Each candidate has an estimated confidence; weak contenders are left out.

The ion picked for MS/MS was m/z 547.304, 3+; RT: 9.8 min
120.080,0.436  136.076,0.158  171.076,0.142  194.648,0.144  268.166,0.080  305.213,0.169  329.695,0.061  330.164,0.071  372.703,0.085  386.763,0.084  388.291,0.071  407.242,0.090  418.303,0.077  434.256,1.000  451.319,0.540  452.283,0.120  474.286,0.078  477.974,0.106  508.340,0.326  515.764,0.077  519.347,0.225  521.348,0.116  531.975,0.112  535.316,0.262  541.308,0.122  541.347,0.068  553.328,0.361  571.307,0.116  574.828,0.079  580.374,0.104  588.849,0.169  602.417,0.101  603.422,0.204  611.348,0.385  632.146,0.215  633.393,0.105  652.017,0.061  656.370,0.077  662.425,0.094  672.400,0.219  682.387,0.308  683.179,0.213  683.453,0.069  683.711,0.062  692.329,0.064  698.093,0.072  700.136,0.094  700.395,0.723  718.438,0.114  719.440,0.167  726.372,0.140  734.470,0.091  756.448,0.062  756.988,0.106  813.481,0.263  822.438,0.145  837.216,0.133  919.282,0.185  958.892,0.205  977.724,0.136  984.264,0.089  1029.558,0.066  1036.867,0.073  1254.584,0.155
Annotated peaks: 451.32 y1 | 611.35 y2 | 726.37 y3 | 452.28 b1 | 553.33 b2 | 700.40 b3 | 813.48 b4 | 1029.56 b6 | 535.32 b2-H2O | 682.39 b3-H2O | 672.40 a3 | 330.16 ITD internal | 120.08 immonium F | 305.21 intact tag
First choice: (tmtpro)-FTFITDC(cam)K(tmtpro) - 0.99
Modifications: a TMTpro tag on the N-terminus, carbamidomethylation on C7 and a TMTpro tag on K8
Formula: C63[13C]14H120N12[15N]4O20S
Theoretical neutral mass: 1638.8937 Da
Intensity explained: 37%
Backbone bonds with an ion: 7 of 7
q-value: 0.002
Taxon: Homo sapiens
Observed mass: 1638.890 Da
Order taken from the database: none

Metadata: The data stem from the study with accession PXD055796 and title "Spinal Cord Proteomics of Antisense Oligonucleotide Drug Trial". Sample organism: Homo sapiens. Sample details: run type: fraction series; material: spinal cord tissue; extract: high-pH reversed-phase peptide fraction; fraction: 23. Protease: trypsin. MS/MS on Orbitrap Astral, fragmentation by HCD.